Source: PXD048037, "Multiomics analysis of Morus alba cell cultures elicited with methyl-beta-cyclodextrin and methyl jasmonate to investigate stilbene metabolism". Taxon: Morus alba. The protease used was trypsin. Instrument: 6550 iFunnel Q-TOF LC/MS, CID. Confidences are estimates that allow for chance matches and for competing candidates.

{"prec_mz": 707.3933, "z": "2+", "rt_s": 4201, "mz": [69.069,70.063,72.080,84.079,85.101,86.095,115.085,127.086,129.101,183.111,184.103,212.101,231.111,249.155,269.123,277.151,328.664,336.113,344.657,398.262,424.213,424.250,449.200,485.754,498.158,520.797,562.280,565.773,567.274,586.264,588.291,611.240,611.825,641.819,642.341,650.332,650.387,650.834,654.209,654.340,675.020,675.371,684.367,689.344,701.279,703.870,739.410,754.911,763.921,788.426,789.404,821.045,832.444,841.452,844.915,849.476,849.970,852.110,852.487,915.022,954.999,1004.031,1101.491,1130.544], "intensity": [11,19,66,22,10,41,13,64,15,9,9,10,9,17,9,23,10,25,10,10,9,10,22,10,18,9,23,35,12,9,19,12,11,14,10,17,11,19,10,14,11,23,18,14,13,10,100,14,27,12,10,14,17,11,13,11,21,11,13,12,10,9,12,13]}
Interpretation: IYGDIIPPALADR - 90%
Modified residues: none; Chemical formula: C65H104N16O19; Share of listed intensity explained: 28%; Bonds covered: 5 of 12; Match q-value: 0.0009; Protein: Succinate-semialdehyde dehydrogenase (L484_019242, W9RD35); Residues: 167-179; Neutral mass: 1412.772 Da; Residues the ladder does not order: G3-D4, P7-R13
Interpreted peaks: 70.063 is P immonium | 86.095 is L/I immonium | 249.155 is a2 | 277.151 is b2 | 449.200 is b4 | 562.280 is b5 | 642.341 is y12-NH3++ | 650.834 is y12++ | 675.371 is b6 | 739.410 is y7 | 852.487 is y8